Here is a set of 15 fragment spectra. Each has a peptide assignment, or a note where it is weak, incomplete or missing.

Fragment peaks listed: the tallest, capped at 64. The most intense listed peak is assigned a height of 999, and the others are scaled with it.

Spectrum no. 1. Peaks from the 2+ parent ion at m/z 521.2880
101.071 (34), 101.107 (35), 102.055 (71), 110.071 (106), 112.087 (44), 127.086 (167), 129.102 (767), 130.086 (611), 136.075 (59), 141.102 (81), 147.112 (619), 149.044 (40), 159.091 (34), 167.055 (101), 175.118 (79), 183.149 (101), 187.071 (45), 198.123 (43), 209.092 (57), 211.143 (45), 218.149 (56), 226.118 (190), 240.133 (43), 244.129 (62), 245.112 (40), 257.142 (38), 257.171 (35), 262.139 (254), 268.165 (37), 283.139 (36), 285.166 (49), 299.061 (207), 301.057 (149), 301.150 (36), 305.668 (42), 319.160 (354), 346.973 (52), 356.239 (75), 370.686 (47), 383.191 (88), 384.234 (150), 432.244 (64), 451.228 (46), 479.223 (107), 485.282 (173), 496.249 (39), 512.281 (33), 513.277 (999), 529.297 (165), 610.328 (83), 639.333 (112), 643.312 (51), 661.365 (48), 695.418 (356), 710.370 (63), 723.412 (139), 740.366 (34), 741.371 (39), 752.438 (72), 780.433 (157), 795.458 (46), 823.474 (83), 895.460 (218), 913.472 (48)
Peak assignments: {"y1 +K": 147.112, "y2 +D": 262.139, "y3 +G": 319.160, "y4 +L": 432.244, "y5 +P": 529.297, "b2 +(cam)-RA": 285.166, "b3 +V": 384.234, "b4 +E": 513.277, "b4 2+": 257.142, "b5 +P": 610.328, "b5 2+": 305.668, "b6 +L": 723.412, "b7 +G": 780.433, "b8 +D": 895.460, "y1-H2O": 129.102, "y1-NH3": 130.086, "y2-H2O": 244.129, "y2-NH3": 245.112, "y3-H2O": 301.150, "b4-NH3": 496.249, "a2": 257.171, "a3": 356.239, "a4": 485.282, "a6": 695.418, "a7": 752.438, "prec-H2O 2+": 512.281, "int. PL-CO": 183.149, "int. PL": 211.143, "int. PLG": 268.165, "int. PLGD": 383.191, "imm. K": 101.107, "imm. E": 102.055, "imm. R-NH3": 112.087}
Best hit: (cam)-RAVEPLGDK
Assignment confidence: medium
Other candidates: none in contention

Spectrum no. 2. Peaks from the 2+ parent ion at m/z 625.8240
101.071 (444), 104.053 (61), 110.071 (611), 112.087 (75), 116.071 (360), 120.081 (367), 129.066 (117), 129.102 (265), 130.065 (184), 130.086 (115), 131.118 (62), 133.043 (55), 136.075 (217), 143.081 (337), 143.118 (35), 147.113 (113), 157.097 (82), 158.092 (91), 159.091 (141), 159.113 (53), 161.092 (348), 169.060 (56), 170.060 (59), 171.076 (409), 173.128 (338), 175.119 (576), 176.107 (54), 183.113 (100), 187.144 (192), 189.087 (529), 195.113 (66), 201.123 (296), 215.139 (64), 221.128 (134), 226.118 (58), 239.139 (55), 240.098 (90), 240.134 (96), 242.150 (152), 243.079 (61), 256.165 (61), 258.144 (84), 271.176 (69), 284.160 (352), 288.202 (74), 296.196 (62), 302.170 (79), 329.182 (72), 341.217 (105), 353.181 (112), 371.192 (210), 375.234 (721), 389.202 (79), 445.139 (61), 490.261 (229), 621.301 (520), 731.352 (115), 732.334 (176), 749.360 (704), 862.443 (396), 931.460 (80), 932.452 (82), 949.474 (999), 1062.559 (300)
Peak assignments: {"y1 +R": 175.119, "y2 +L": 288.202, "y3 +S": 375.234, "y4 +D": 490.261, "y5 +M": 621.301, "y6 +Q": 749.360, "y7 +L": 862.443, "y8 +S": 949.474, "y9 +L": 1062.559, "b2 +ST": 189.087, "b3 +L": 302.170, "b4 +S": 389.202, "y1-NH3": 158.092, "y2-NH3": 271.176, "y6-H2O": 731.352, "y6-NH3": 732.334, "y8-H2O": 931.460, "y8-NH3": 932.452, "b2-H2O": 171.076, "b3-H2O": 284.160, "b4-H2O": 371.192, "a2": 161.092, "int. LS-CO": 173.128, "int. LS-H2O": 183.113, "int. TL-CO": 187.144, "int. LS": 201.123, "int. TL": 215.139, "int. LQ": 242.150, "int. SLQ": 329.182, "imm. Q": 101.071, "imm. M": 104.053, "imm. R-NH3": 112.087}
Best hit: STLSLQMDSLR
Assignment confidence: medium
Other candidates: none in contention

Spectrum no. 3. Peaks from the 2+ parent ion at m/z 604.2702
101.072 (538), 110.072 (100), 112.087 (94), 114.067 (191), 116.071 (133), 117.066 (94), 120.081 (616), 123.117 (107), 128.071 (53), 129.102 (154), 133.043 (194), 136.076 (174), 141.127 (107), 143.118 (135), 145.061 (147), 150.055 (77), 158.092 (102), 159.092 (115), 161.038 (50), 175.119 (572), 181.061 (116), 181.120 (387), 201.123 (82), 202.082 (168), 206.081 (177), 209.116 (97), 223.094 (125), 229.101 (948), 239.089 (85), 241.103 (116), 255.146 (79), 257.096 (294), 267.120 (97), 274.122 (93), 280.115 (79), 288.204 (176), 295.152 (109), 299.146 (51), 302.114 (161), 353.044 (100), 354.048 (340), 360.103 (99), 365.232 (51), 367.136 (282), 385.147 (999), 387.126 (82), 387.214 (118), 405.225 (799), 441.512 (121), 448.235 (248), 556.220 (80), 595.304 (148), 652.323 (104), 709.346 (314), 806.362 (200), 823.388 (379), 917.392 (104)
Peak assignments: {"y1 +R": 175.119, "y2 +L": 288.204, "y3 +C(cam)": 448.235, "y4 +F": 595.304, "y5 +G": 652.323, "y6 +G": 709.346, "y7 +N": 823.388, "b2 +C(pyrocam)L": 257.096, "b5 +QNG": 556.220, "y1-NH3": 158.092, "y7-NH3": 806.362, "a2": 229.101, "int. C(cam)L": 274.122, "imm. Q": 101.072, "imm. R-NH3": 112.087, "imm. F": 120.081, "imm. C(cam)": 133.043}
Best hit: C(pyrocam)LQNGGFC(cam)LR
Assignment confidence: medium
Other candidates: none in contention

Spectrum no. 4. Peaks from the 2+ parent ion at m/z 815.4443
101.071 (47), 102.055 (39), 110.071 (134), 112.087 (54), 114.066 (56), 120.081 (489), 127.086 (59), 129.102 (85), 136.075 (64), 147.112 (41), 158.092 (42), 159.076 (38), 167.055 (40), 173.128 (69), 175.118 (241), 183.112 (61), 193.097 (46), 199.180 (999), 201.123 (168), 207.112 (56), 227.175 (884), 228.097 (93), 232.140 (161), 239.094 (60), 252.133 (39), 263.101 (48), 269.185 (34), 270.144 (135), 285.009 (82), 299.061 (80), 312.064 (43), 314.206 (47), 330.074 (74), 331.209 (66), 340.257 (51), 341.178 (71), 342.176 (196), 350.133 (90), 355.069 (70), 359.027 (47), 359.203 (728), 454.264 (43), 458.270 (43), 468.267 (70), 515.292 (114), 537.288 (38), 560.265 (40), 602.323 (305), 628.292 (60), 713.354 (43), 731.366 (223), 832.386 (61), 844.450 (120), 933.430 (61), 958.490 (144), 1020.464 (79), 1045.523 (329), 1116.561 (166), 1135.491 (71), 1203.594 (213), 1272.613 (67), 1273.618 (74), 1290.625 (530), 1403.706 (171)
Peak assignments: {"y1 +R": 175.118, "y3 +PS": 359.203, "y4 +V": 458.270, "y5 +G": 515.292, "y6 +S": 602.323, "y7 +E": 731.366, "y8 +L": 844.450, "y9 +N": 958.490, "y10 +S": 1045.523, "y11 +A": 1116.561, "y12 +S": 1203.594, "y13 +S": 1290.625, "y14 +I": 1403.706, "b2 +LL": 227.175, "b3 +I": 340.257, "y1-NH3": 158.092, "y3-NH3": 342.176, "y7-H2O": 713.354, "y13-H2O": 1272.613, "a2": 199.180, "int. SA": 159.076, "int. IS-CO": 173.128, "int. IS-H2O": 183.112, "int. IS": 201.123, "int. LIS": 314.206, "int. SGVP": 341.178, "imm. E": 102.055, "imm. R-NH3": 112.087, "y13-H2O isotope": 1273.618}
Best hit: LLISSASNLESGVPSR
Assignment confidence: medium
Other candidates: none in contention

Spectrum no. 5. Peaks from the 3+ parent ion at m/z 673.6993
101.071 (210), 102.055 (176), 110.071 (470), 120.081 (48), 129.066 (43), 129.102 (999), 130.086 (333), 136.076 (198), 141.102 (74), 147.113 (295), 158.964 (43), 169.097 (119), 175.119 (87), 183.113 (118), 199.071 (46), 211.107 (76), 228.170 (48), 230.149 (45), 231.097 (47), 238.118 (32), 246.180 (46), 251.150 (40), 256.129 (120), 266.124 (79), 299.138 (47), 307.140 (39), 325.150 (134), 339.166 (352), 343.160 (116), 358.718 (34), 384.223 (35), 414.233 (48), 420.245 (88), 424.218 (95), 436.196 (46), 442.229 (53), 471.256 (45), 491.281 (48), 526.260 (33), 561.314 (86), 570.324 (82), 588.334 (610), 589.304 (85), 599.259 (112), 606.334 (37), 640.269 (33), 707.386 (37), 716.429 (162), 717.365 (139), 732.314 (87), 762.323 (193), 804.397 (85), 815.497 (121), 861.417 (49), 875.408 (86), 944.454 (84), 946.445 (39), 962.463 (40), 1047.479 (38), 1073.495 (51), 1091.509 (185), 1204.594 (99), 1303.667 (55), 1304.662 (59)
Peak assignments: {"y1 +K": 147.113, "y2 +V": 246.180, "y5 +GTS": 491.281, "y6 +P": 588.334, "y7 +K": 716.429, "y7 2+": 358.718, "y8 +V": 815.497, "b10": 1091.509, "b11 +L": 1204.594, "b12 +V": 1303.667, "y1-H2O": 129.102, "y1-NH3": 130.086, "y2-H2O": 228.170, "y6-H2O": 570.324, "b2-NH3": 211.107, "b3-NH3": 339.166, "b6-H2O": 707.386, "b10-H2O": 1073.495, "a1": 101.071, "int. PGT-H2O": 238.118, "int. PGT": 256.129, "int. PGTS": 343.160, "int. KPGT": 384.223, "int. PGTSV": 442.229, "b12 isotope": 1304.662}
Best hit: QVQLQQSGAELVKPGTSVK and a sodium ion in place of a proton (+21.982 Da), position not fixed by the fragments
Assignment confidence: low
Other candidates: none in contention

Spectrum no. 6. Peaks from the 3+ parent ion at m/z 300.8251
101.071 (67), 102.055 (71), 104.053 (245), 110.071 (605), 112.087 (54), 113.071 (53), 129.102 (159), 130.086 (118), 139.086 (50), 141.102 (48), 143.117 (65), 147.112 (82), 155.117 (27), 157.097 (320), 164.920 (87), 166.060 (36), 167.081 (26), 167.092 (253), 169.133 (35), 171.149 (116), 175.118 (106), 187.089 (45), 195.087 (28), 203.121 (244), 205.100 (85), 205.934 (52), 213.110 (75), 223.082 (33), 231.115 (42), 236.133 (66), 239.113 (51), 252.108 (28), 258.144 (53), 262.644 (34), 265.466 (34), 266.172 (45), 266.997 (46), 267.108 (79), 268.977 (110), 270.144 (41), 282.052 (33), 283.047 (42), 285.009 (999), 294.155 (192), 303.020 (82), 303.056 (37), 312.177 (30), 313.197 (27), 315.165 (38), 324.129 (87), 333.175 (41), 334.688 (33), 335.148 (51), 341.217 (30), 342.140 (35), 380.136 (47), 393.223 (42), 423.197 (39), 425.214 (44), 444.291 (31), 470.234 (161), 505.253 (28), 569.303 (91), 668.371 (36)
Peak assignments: {"y1 +K": 147.112, "y2 +E(cam)": 333.175, "y2 2+": 167.092, "y3 +H": 470.234, "y4 +V": 569.303, "y5 +V": 668.371, "y5 2+": 334.688, "y1-H2O": 129.102, "y1-NH3": 130.086, "y2-H2O": 315.165, "a2": 205.100, "int. VHE(cam)": 423.197, "imm. M": 104.053, "imm. H": 110.071}
Best hit: TMVVHE(cam)K
Assignment confidence: medium
Other candidates: TMVVH(cam)EK (very low)
Positional isomers that this scan does not fully resolve.

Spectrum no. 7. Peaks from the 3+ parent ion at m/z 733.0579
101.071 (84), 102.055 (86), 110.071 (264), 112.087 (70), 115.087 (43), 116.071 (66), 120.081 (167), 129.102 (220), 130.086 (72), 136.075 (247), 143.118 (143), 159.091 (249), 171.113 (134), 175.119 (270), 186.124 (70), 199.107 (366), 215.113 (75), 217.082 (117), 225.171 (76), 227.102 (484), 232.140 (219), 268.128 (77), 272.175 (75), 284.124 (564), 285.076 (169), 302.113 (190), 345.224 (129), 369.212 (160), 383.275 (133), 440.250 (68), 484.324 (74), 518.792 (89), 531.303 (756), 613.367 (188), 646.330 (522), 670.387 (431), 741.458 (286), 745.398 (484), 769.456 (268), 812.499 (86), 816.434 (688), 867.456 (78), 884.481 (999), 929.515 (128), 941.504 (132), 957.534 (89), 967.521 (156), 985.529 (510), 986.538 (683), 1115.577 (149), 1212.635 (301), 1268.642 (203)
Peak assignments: {"y1 +R": 175.119, "y2 +G": 232.140, "y3 +I": 345.224, "y4 +W": 531.303, "y5 +D": 646.330, "y6 +V": 745.398, "y7 +A": 816.434, "y8 +L": 929.515, "y9 +G": 986.538, "y10 +E": 1115.577, "y11 +P": 1212.635, "b3 +RLI": 383.275, "b4 +T": 484.324, "b5 +E": 613.367, "b6 +G": 670.387, "b7 +V": 769.456, "b8 +D": 884.481, "b9 +T": 985.529, "b12 +PEG": 1268.642, "y2-NH3": 215.113, "b8-NH3": 867.456, "b9-H2O": 967.521, "a7": 741.458, "a9": 957.534, "int. GL-CO": 143.118, "int. GL": 171.113, "int. TP": 199.107, "int. DT": 217.082, "int. PE": 227.102, "int. PEG": 284.124, "int. DW": 302.113, "imm. E": 102.055, "imm. R-NH3": 112.087, "imm. W": 159.091}
Best hit: RLITEGVDTPEGLAVDWIGR
Assignment confidence: high
Other candidates: none in contention
Calculated mass: 2196.1539 Da | Precursor error: -0.9 ppm | Backbone bonds with an ion: 17 of 19 | From protein: Pro-epidermal growth factor (Egf, A0A1W2Q6M4) | Stretches of unproven order: R1-I3

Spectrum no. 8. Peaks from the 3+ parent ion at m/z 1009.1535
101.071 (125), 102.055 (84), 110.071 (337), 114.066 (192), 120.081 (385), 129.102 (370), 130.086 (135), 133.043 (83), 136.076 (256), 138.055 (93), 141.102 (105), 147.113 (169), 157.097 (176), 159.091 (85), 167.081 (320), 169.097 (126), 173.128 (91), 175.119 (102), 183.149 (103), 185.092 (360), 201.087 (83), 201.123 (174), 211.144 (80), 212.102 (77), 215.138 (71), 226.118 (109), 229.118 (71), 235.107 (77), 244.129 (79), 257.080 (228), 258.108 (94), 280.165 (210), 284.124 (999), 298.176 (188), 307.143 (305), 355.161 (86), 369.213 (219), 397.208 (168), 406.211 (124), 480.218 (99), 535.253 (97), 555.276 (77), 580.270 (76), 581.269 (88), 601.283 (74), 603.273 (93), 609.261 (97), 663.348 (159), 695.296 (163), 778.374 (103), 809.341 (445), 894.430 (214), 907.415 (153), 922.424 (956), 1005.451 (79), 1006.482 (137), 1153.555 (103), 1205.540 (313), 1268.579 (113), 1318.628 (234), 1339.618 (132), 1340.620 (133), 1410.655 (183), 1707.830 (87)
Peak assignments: {"y1 +K": 147.113, "y2 +C(cam)": 307.143, "y3 +V": 406.211, "y4 +E": 535.253, "y5 +K": 663.348, "y6 +D": 778.374, "y7 +E": 907.415, "y8 +V": 1006.482, "y9 +F": 1153.555, "y10 +D": 1268.579, "y11 +A": 1339.618, "y12 +A": 1410.655, "y15 +PSI": 1707.830, "b2 +AE": 201.087, "b5 +IEH": 580.270, "b6 +D": 695.296, "b7 +N": 809.341, "b8 +I": 922.424, "b11 +PAD": 1205.540, "b11 2+": 603.273, "b12 +L": 1318.628, "y1-H2O": 129.102, "y1-NH3": 130.086, "a8": 894.430, "int. PA-CO": 141.102, "int. PS-CO": 157.097, "int. PS-H2O": 167.081, "int. PA": 169.097, "int. SI-CO": 173.128, "int. IP-CO": 183.149, "int. PS": 185.092, "int. SI": 201.123, "int. IP": 211.144, "int. DL": 229.118, "int. DK": 244.129, "int. AAD": 258.108, "int. LPS-H2O": 280.165, "int. PAD": 284.124, "int. LPS": 298.176, "int. PSIA": 369.213, "int. IPAD": 397.208, "int. HDNI": 480.218, "int. PSIAAD": 555.276, "imm. E": 102.055, "imm. H": 110.071, "imm. F": 120.081, "imm. C(cam)": 133.043, "y11 isotope": 1340.620}
Best hit: AEIEHDNIPADLPSIAADFVEDKEVC(cam)K
Assignment confidence: high
Other candidates: none in contention
Calculated mass: 3024.4386 Da | Precursor error: +0.0 ppm | Backbone bonds with an ion: 19 of 26 | From protein: Albumin (Alb, P02770) | Stretches of unproven order: A1-E2, I3-H5, P9-D11, P13-I15

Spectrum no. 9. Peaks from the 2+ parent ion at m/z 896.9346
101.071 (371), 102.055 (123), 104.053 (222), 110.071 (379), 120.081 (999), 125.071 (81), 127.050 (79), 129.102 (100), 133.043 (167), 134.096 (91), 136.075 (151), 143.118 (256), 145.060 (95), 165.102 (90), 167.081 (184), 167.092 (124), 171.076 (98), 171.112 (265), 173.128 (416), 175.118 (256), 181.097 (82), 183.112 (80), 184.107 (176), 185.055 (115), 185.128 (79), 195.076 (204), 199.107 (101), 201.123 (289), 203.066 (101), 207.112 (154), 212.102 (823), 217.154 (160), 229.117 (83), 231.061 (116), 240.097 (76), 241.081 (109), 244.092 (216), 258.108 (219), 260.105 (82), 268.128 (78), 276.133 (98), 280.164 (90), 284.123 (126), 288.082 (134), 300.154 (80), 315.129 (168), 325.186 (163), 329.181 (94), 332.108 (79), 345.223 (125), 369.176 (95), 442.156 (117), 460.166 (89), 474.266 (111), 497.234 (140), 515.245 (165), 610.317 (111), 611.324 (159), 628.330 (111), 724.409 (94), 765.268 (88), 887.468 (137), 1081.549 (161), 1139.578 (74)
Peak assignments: {"y2 +VV": 217.154, "b2 +TV": 201.123, "b3 +Q": 329.181, "b5 +DA": 515.245, "b6 +L": 628.330, "b2-H2O": 183.112, "b5-H2O": 497.234, "b6-H2O": 610.317, "a2": 173.128, "imm. Q": 101.071, "imm. E": 102.055, "imm. M": 104.053}
Best hit: TVQDALSSMQESDIAVV
Assignment confidence: fairly high
Other candidates: none in contention
Calculated mass: 1791.8560 Da | Precursor error: -0.8 ppm | Backbone bonds with an ion: 5 of 16 | From protein: Apolipoprotein C-III (Apoc3, P06759) | Stretches of unproven order: T1-V2, D4-A5, S7-A15

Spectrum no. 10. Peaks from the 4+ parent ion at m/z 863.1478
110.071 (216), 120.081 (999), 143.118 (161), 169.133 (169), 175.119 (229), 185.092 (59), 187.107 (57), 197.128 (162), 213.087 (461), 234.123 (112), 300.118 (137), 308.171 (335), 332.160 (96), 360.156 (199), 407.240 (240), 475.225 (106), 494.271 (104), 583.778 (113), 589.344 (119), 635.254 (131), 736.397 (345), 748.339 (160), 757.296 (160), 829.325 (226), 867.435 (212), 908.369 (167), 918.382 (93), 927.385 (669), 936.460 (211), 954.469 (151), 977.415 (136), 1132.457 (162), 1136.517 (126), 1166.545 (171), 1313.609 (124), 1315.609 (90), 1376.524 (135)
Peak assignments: {"y1 +R": 175.119, "y4 +GNE": 475.225, "y5 +C(cam)": 635.254, "y6 +I": 748.339, "y7 +C(cam)": 908.369, "y9 +SH": 1132.457, "y11 +ED": 1376.524, "y12 2+ +H": 757.296, "y14 2+ +GS": 829.325, "y16 2+ +PV": 927.385, "b2 +(cam)-IH": 308.171, "b3 +V": 407.240, "b4 +S": 494.271, "b6 +LE": 736.397, "b7 +M": 867.435, "b8 +S": 954.469, "b10 +PD": 1166.545, "b10 2+": 583.778, "b11 +F": 1313.609, "y16-H2O 2+": 918.382, "b5-H2O": 589.344, "b8-H2O": 936.460, "a1": 143.118, "int. VP-CO": 169.133, "int. SP": 185.092, "int. VS": 187.107, "int. VP": 197.128, "int. PD": 213.087, "int. SPD": 300.118, "int. PDF": 360.156, "imm. H": 110.071, "imm. F": 120.081}
Best hit: (cam)-IHVSLEMSPDFLAVPVGSHEDSHC(cam)IC(cam)GNER
Assignment confidence: medium
Other candidates: IH(cam)VSLEMSPDFLAVPVGSHEDSHC(cam)IC(cam)GNER (very low)
Positional isomers that this scan does not fully resolve.

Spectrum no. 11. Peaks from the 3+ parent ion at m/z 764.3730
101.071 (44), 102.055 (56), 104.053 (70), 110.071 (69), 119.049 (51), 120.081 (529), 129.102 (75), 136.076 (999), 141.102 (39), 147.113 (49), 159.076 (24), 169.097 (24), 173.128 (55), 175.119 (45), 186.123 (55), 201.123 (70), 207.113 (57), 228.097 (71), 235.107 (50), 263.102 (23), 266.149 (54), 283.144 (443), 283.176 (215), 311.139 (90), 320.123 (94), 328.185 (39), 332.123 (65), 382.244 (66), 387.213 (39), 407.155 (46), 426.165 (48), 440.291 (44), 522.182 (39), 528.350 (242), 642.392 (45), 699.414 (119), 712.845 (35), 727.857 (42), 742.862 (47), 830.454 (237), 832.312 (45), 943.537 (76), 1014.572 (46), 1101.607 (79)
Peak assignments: {"y1 +K": 147.113, "y4 +PK(cam)V": 528.350, "y5 +N": 642.392, "y6 +G": 699.414, "y7 +M": 830.454, "y8 +I": 943.537, "y9 +A": 1014.572, "y10 +S": 1101.607, "b2 +YF": 311.139, "b3 +D": 426.165, "b7": 832.312, "y1-H2O": 129.102, "a2": 283.144, "int. SA": 159.076, "int. LS-CO": 173.128, "int. LS": 201.123, "int. SF-CO": 207.113, "int. SF": 235.107, "int. FD": 263.102, "int. PK(cam)": 283.176, "int. FGD": 320.123, "int. PK(cam)V": 382.244, "int. DSFG": 407.155, "imm. M": 104.053, "imm. F": 120.081, "imm. Y": 136.076}
Best hit: YFDSFGDLSSASAIMGNPK(cam)VK
Assignment confidence: medium
Other candidates: none in contention

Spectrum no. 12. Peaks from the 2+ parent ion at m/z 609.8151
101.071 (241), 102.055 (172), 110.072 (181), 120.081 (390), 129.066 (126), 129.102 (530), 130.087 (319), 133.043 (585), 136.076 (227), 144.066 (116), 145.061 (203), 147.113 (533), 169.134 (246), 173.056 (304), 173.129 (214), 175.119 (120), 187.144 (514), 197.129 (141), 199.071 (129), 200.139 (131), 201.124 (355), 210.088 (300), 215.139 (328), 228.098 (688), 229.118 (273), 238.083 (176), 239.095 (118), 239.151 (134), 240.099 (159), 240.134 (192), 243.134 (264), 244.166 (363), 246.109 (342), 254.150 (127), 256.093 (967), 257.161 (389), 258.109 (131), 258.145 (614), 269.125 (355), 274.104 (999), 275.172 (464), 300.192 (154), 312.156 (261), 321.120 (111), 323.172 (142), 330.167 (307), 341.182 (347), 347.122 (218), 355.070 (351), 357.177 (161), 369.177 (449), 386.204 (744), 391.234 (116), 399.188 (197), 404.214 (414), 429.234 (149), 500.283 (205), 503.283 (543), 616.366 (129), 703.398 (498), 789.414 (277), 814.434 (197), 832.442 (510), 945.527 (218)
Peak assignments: {"y1 +K": 147.113, "y2 +Q": 275.172, "y3 +E": 404.214, "y4 +V": 503.283, "y5 +I": 616.366, "y6 +S": 703.398, "y7 +E": 832.442, "y8 +L": 945.527, "b2 +DG": 173.056, "b3 +T": 274.104, "y1-H2O": 129.102, "y1-NH3": 130.087, "y2-H2O": 257.161, "y2-NH3": 258.145, "y3-H2O": 386.204, "y7-H2O": 814.434, "b3-H2O": 256.093, "b4-H2O": 369.177, "a2": 145.061, "a3": 246.109, "int. SI-CO": 173.129, "int. TL-CO": 187.144, "int. TL-H2O": 197.129, "int. SI": 201.124, "int. TL": 215.139, "int. VE": 229.118, "int. EQ-H2O": 240.099, "int. LE": 243.134, "int. EQ": 258.109, "int. SIV": 300.192, "int. LES-H2O": 312.156, "int. LES": 330.167, "int. VEQ": 357.177, "int. ESIV": 429.234, "imm. Q": 101.071, "imm. E": 102.055}
Best hit: DGTLESIVEQK
Assignment confidence: high
Other candidates: none in contention
Calculated mass: 1217.6139 Da | Precursor error: +1.4 ppm | Backbone bonds with an ion: 9 of 10 | From protein: Resistin-like gamma (Retnlg, G3V686) | Stretches of unproven order: D1-G2

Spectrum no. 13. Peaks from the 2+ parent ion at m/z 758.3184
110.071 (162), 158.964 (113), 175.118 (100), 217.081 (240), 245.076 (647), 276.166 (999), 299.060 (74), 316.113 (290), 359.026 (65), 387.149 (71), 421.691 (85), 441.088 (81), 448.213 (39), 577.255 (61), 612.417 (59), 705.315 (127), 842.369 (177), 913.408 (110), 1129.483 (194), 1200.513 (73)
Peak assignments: {"y1 +R": 175.118, "y2 +T": 276.166, "y4 +GD": 448.213, "y5 +E": 577.255, "y6 +Q": 705.315, "y7 +H": 842.369, "y7 2+": 421.691, "y8 +A": 913.408, "y10 +SE": 1129.483, "y11 +A": 1200.513, "b2 +DE": 245.076, "b3 +A": 316.113, "b4 +A": 387.149, "a2": 217.081, "imm. H": 110.071}
Best hit: DEAASEAHQEGDTR
Assignment confidence: high
Other candidates: none in contention
Calculated mass: 1514.6233 Da | Precursor error: -0.7 ppm | Backbone bonds with an ion: 10 of 13 | Stretches of unproven order: D1-E2, S5-E6, G11-D12

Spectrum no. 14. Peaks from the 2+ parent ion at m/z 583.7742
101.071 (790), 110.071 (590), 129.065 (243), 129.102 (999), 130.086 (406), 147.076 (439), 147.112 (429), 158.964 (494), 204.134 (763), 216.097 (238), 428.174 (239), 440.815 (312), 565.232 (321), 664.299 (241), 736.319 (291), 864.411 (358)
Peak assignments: {"y1 +K": 147.112, "y2 +G": 204.134, "y4 +SD(na)": 428.174, "y5 +H": 565.232, "y6 +V": 664.299, "y8 +SL": 864.411, "y1-H2O": 129.102, "y1-NH3": 130.086, "a2": 147.076, "int. SQ": 216.097, "imm. Q": 101.071, "imm. H": 110.071}
Best hit: SSQSLVHSDGK and a sodium ion in place of a proton (+21.982 Da), position not fixed by the fragments
Assignment confidence: fairly high
Other candidates: none in contention

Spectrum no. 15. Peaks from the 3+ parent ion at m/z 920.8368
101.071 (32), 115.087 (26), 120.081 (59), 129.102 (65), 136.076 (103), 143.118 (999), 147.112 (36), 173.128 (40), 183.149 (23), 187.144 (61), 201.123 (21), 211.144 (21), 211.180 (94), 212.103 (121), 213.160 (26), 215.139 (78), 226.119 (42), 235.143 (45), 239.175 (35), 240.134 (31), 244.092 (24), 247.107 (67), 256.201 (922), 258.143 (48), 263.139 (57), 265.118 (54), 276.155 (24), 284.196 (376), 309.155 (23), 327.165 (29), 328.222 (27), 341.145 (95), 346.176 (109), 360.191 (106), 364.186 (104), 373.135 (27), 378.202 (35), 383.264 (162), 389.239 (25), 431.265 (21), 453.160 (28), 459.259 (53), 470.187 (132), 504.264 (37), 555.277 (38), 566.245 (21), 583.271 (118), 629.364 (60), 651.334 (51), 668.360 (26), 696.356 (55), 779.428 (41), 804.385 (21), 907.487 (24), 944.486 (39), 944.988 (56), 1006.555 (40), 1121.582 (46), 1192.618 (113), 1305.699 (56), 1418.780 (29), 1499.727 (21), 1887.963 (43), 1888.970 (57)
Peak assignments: {"y1 +K": 147.112, "y2 +E": 276.155, "y3 +I": 389.239, "y4 +D": 504.264, "y5 +F": 651.334, "y6 +K": 779.428, "y7 +Q": 907.487, "y8 +V": 1006.555, "y9 +D": 1121.582, "y10 +A": 1192.618, "y11 +I": 1305.699, "y12 +L": 1418.780, "y16": 1887.963, "y16 2+": 944.486, "b2 +(cam)-LI": 284.196, "b3 +V": 383.264, "y1-H2O": 129.102, "y2-H2O": 258.143, "b5-H2O": 629.364, "a1": 143.118, "a2": 256.201, "int. LP-CO": 183.149, "int. TI-CO": 187.144, "int. LP": 211.144, "int. PN": 212.103, "int. IV": 213.160, "int. TI": 215.139, "int. VY-CO": 235.143, "int. NE": 244.092, "int. YT-H2O": 247.107, "int. VY": 263.139, "int. YT": 265.118, "int. TIL": 328.222, "int. PNE": 341.145, "int. VYT-H2O": 346.176, "int. YTI-H2O": 360.191, "int. VYT": 364.186, "int. NEE": 373.135, "int. YTI": 378.202, "int. PNEE": 470.187, "int. PNEEL": 583.271, "int. PNEELI": 696.356, "imm. Q": 101.071, "imm. F": 120.081, "imm. Y": 136.076, "y16 2+ isotope": 944.988, "y16 isotope": 1888.970}
Best hit: (cam)-LIVYTILPNEELIADVQKFDIEK
Assignment confidence: medium
Other candidates: none in contention

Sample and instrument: Sample from Rattus norvegicus. Peptides were generated by digestion with trypsin.